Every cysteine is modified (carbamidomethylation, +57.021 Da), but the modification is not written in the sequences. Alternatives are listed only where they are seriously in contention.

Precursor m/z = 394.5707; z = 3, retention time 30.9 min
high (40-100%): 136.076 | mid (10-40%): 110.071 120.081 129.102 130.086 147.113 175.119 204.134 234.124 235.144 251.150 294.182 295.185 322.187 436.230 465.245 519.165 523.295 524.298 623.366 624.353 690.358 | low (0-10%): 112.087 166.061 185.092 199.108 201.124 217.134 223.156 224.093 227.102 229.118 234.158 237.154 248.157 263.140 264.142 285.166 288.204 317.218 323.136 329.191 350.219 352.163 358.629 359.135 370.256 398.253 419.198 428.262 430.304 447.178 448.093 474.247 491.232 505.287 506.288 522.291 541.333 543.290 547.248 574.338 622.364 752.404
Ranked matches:
* AGRIPEQILGK, fairly high, 90%
Calculated mass: 1180.6928 Da
Precursor mass error: -2.1 ppm
Explained intensity: 18%
Bond coverage: 8 of 10
Neutral mass: 1180.690 Da
Marked peaks: 112.087 is immonium R-NH3, 129.102 is y(1)-H2O, 130.086 is y(1)-NH3, 147.113 is y(1), 204.134 is y(2), 248.157 is b(5)++, 285.166 is b(3), 317.218 is y(3), 370.256 is a(4), 398.253 is b(4), 430.304 is y(4), 541.333 is y(5)-NH3, 624.353 is b(6), 752.404 is b(7)

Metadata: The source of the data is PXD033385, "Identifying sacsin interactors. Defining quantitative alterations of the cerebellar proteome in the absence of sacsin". The study's record names Homo sapiens and Mus musculus. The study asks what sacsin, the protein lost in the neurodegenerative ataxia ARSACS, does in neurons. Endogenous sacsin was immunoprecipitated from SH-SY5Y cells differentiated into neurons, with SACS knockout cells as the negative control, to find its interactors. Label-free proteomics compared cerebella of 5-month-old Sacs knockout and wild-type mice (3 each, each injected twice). Experimental condition: strain: C57BL/6; material: cerebellum; genotype: Sacs knockout; extract: whole tissue lysate (8 M urea); method: Orbitrap Exploris 480. Proteins were cut into peptides with trypsin. Fragmentation was done with HCD.